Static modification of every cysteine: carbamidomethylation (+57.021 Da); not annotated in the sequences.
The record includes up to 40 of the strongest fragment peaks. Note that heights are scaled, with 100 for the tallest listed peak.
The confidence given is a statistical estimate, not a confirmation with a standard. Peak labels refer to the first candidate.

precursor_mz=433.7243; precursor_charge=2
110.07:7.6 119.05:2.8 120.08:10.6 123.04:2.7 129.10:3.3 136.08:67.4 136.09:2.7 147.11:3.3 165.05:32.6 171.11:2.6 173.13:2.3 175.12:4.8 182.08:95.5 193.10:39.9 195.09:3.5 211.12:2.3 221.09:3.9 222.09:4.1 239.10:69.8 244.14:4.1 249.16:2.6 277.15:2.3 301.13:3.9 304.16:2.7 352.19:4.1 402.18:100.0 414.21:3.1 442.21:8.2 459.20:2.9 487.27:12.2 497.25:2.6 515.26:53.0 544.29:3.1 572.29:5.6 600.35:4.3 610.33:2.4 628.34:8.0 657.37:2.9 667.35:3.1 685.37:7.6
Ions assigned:
182.08,y1
239.10,y2
352.19,y3
402.18,b3
515.26,b4
628.34,b5
685.37,b6
221.09,y2-H2O
497.25,b4-H2O
667.35,b6-H2O
211.12,a2
487.27,a4
600.35,a5
657.37,a6
171.11,internal-IG
249.16,internal-YI-CO
277.15,internal-YI
301.13,internal-HY
414.21,internal-HYI
110.07,immonium H
136.08,immonium Y
Best candidate: THYIIGY (probable)
Modified residues: none; Formula: C42H59N9O11; Error: +0.7 ppm; Intensity explained: 76%; Cleavages seen: 4 of 6; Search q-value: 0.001; Precursor neutral mass: 865.434 Da; Cleavage: one end was not made by the enzyme

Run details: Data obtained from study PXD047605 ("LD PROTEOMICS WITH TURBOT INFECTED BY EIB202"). Material from Scophthalmus maximus was analysed. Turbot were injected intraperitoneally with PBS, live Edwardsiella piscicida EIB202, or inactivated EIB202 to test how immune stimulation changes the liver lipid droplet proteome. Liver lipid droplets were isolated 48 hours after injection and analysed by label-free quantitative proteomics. Liver homogenised in sucrose buffer, lipid droplets purified by ultracentrifugation and washing, proteins extracted; 4D label-free LC-MS/MS on Q Exactive HF. Sample details: material: liver lipid droplets; time: 48 hours post-injection; treatment: PBS injection (control). Digestion of the proteins employed trypsin. Which instrument and fragmentation? Q Exactive HF and HCD.